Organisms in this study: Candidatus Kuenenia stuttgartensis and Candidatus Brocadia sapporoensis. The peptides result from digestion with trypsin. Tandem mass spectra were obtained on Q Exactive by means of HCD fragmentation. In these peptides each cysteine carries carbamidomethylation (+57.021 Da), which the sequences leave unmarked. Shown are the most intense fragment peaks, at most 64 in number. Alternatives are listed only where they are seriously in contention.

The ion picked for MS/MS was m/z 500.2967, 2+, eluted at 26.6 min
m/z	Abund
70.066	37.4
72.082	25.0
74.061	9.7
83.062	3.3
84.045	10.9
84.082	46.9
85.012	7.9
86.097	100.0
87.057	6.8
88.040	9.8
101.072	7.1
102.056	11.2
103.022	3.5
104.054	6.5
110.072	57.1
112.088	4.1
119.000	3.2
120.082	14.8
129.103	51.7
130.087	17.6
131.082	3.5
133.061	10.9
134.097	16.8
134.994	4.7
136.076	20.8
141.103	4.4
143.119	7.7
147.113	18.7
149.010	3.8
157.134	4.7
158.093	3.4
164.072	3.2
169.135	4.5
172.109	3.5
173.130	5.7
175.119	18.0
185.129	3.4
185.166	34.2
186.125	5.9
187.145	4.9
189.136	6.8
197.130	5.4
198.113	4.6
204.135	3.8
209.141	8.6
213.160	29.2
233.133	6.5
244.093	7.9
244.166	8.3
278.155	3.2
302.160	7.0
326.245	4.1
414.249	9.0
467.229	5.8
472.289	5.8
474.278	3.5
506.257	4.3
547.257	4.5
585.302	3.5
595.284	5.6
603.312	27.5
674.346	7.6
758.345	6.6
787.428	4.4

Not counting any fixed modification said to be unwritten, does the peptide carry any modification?
None to report.

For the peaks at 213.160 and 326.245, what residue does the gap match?
The difference is 113.085, which corresponds to leucine or isoleucine (L/I), residue mass 113.084.

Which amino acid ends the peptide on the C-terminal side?
Lysine [K].

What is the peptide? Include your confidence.
IVLAPGGSTGK
Conf.: 99%

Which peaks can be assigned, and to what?
P immonium = 70.07, V immonium = 72.08, T immonium = 74.06, K-NH3 immonium = 84.08, L/I immonium = 86.10, y1-H2O = 129.10, y1-NH3 = 130.09, y1 = 147.11, int(LA-CO) = 157.13, int(LA) = 185.13, a2 = 185.17, y2-H2O = 186.13, y2 = 204.14, b2 = 213.16, y7²⁺ = 302.16, b3 = 326.25, y6 = 506.26, y7-H2O = 585.30, y7 = 603.31, y8 = 674.35, y9 = 787.43

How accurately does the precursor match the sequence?
The deviation from the calculated m/z of 500.2953 is +2.8 ppm.

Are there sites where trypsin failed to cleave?
It has none.

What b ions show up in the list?
b2 and b3.